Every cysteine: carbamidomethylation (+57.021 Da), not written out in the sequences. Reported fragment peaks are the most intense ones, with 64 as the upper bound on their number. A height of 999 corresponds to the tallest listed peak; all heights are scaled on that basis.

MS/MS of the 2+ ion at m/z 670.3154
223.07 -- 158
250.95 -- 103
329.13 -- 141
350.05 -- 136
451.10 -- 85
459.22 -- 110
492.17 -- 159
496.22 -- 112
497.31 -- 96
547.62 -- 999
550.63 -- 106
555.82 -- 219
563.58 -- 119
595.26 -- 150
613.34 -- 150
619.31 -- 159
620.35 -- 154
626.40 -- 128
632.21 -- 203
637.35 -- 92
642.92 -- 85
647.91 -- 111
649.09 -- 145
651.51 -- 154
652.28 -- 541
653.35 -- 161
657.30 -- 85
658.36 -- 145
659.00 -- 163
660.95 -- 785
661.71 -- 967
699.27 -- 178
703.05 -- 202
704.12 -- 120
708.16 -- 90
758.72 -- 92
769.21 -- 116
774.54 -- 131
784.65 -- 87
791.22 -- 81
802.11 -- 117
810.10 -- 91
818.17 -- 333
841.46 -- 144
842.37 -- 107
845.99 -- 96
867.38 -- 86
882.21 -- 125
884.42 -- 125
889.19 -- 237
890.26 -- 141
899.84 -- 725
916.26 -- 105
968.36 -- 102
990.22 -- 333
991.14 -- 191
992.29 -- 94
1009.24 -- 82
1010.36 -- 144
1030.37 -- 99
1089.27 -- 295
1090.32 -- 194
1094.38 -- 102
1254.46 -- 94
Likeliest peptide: SYVTSVDMFYK
How sure: 99%
Other possibilities: none found
Modifications: none | Formula: C62H90N12O19S | Calculated mass: 1338.6166 Da | Share of listed intensity explained: 25% | Bonds covered: 6 of 10 | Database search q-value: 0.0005 | Source protein: Sulfite oxidase (KP509_32G069200, A0A8T2QUE8) | Protein positions: 40-50 | Species: Ceratopteris richardii | Observed mass: 1338.616 Da | Order not fixed by the main ion series: S1-Y2, D7-F9, Y10-K11
Assigned peaks:
m/z 660.95: p-H2O++
m/z 990.22: y8
m/z 1089.27: y9
m/z 889.19: y7
m/z 703.05: y5
m/z 1090.32: y9 M+1
m/z 991.14: y8 M+1
m/z 890.26: y7 M+1
m/z 350.05: b3
m/z 704.12: y5 M+1
m/z 802.11: y6
m/z 250.95: b2
m/z 1030.37: b9
m/z 451.10: b4

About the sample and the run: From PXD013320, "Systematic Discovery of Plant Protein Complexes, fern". The analysed material came from Ceratopteris richardii. Sample conditions: run type: fraction series; material: frond extract; extract: native extract, size exclusion chromatography. Enzyme used for proteolysis: trypsin. Acquired on Orbitrap Fusion. Fragment m/z values are accurate only to about 0.5.